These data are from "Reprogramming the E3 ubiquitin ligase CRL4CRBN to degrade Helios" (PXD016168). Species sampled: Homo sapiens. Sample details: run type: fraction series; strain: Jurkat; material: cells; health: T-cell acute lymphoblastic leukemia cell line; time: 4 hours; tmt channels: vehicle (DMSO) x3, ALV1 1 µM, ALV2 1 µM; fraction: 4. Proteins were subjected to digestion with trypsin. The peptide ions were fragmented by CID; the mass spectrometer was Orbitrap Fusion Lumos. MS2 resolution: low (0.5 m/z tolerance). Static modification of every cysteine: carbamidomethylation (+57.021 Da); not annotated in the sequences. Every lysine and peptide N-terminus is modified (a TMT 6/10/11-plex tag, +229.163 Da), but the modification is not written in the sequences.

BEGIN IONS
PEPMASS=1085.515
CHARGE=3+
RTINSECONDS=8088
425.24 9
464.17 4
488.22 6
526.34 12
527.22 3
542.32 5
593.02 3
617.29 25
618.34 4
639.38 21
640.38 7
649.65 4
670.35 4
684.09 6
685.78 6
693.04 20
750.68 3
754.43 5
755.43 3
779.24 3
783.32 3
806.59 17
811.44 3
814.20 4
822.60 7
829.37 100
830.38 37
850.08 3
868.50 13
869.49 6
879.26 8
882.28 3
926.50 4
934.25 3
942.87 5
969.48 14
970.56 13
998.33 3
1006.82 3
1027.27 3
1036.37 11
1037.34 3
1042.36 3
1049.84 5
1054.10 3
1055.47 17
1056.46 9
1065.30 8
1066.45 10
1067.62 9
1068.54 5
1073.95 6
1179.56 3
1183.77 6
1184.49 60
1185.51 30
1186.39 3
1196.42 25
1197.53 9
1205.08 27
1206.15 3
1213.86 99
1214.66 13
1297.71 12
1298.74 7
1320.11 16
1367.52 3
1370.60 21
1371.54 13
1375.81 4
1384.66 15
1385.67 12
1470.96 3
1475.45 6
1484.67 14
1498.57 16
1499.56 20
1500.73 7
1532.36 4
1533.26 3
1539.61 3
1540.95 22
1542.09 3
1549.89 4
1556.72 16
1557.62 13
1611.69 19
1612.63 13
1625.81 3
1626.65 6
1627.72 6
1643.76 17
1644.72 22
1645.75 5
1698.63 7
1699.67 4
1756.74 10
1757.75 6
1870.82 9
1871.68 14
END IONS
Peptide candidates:
#1 EEEPDPEEWQLSGDSTLNTNDLTHLR, 99%
PTMs: only the fixed ones; Theoretical neutral mass: 3253.5214 Da; Intensity explained: 72%; Bond coverage: 21 of 25; Protein: Transcription factor Sp3 (SP3, Q02447); Protein's organism: Homo sapiens; Residues whose order the peaks leave open: E1-E2, P4-D5, T16-L17, H24-L25
Annotated peaks: 425.24: y3; 526.34: y4; 639.38: y5; 754.43: y6; 868.50: y7; 969.48: y8; 542.32: y9(2+); 1297.71: y11; 1384.66: y12; 693.04: y12(2+); 1499.56: y13; 1556.72: y14; 1643.76: y15; 822.60: y15(2+); 1756.74: y16; 879.26: y16(2+); 942.87: y17(2+); 1036.37: y18(2+); 1213.86: y21(2+); 1320.11: y23(2+); 488.22: b2; 617.29: b3; 829.37: b5; 926.50: b6; 1055.47: b7; 1184.49: b8; 1370.60: b9; 1498.57: b10; 1611.69: b11; 1698.63: b12; 1870.82: b14; 1540.95: b25(2+); 1066.45: y9-17; 1179.56: y10-17; 527.22: y4 13C; 618.34: b3 13C; 640.38: y5 13C; 755.43: y6 13C; 830.38: b5 13C; 1056.46: b7 13C; 1067.62: y9-17 13C; 1185.51: b8 13C; 1298.74: y11 13C; 1371.54: b9 13C; 1385.67: y12 13C; 1500.73: y13 13C; 1557.62: y14 13C; 1612.63: b11 13C; 1699.67: b12 13C; 1757.75: y16 13C